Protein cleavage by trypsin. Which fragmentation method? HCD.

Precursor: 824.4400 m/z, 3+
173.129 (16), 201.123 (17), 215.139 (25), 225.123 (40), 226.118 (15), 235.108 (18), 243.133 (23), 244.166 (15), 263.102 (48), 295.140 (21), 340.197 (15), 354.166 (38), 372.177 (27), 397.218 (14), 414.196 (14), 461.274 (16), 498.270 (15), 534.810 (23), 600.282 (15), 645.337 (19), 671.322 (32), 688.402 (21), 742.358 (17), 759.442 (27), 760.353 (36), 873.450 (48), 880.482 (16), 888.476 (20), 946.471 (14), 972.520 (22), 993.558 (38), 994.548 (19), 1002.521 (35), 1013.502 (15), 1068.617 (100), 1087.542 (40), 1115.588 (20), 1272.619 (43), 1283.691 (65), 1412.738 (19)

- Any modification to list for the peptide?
  Yes. Reportable: acetylation on the N-terminus.

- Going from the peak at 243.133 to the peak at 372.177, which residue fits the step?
  Measured gap 129.044 versus residue mass 129.043: a match to glutamate (E).

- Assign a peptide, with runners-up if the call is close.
  [+42.0106]-ISELDAFLKEPALNEANLSNLK
Reliability: very strong

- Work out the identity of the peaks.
  461.274 is y4 | 688.402 is y6 | 759.442 is y7 | 888.476 is y8 | 1002.521 is y9 | 1115.588 is y10 | 1283.691 is y12 | 1412.738 is y13 | 243.133 is b2 | 372.177 is b3 | 600.282 is b5 | 671.322 is b6 | 225.123 is b2-H2O | 354.166 is b3-H2O | 215.139 is a2

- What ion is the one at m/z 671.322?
  It is b6 at m/z 671.322: the first 6 residues (ISELDA), charge 1+.

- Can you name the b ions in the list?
  b2, b3, b5 and b6.

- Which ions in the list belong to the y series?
  y4, y6, y7, y8, y9, y10, y12 and y13.